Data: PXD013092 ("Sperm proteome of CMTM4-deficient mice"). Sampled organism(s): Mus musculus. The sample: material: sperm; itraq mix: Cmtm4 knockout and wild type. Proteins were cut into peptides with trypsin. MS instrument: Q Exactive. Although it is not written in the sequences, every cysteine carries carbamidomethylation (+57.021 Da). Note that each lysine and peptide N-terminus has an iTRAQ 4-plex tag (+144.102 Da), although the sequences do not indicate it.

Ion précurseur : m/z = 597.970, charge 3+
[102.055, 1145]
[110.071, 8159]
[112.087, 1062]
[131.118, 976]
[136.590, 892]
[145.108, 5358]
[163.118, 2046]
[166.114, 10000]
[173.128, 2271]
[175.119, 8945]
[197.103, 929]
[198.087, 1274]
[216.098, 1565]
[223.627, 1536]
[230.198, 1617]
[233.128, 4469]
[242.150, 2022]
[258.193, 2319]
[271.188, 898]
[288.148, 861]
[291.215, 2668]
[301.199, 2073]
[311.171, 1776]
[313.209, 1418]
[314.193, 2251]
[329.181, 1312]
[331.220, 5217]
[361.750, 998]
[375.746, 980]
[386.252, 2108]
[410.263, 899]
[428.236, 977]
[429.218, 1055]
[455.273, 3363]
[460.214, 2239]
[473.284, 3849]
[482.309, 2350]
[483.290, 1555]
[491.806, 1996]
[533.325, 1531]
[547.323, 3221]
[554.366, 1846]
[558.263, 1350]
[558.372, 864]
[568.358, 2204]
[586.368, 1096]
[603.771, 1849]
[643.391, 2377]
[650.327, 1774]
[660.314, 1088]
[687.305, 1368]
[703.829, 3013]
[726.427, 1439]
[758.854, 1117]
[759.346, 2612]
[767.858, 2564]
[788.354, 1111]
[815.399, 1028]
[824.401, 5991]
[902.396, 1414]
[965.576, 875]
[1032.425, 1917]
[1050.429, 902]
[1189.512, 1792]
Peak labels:
- 175.119: y1 +R
- 331.220: y2 +R
- 166.114: y2(2+)
- 223.627: y3(2+) +N(deam)
- 288.148: y4(2+) +E
- 460.214: y7(2+) +NTE
- 603.771: y10(2+) +GTE
- 660.314: y11(2+) +I
- 703.829: y12(2+) +S
- 767.858: y13(2+) +Q
- 258.193: b1 +L
- 386.252: b2 +Q
- 473.284: b3 +S
- 586.368: b4 +I
- 643.391: b5 +G
- 313.209: y2-H2O
- 314.193: y2-NH3
- 428.236: y3-H2O
- 429.218: y3-NH3
- 558.263: y4-NH3
- 687.305: y5-NH3
- 788.354: y6-NH3
- 902.396: y7-NH3
- 1189.512: y10-NH3
- 758.854: y13-H2O(2+)
- 759.346: y13-NH3(2+)
- 455.273: b3-H2O
- 568.358: b4-H2O
- 726.427: b6-H2O
- 230.198: a1
- 558.372: a4
- 198.087: int. QS-H2O
- 216.098: int. QS
- 311.171: int. QSI-H2O
- 329.181: int. QSI
- 102.055: immonium E
- 112.087: immonium R-NH3
- 145.108: whole tag
Proposed sequence: LQSIGTENTEEN(deam)RR
Confidence in the match: 99%
Close rivals: none
Modified residues: deamidation on N12; Monoisotopic mass: 1790.8881 Da; Explained intensity: 62%; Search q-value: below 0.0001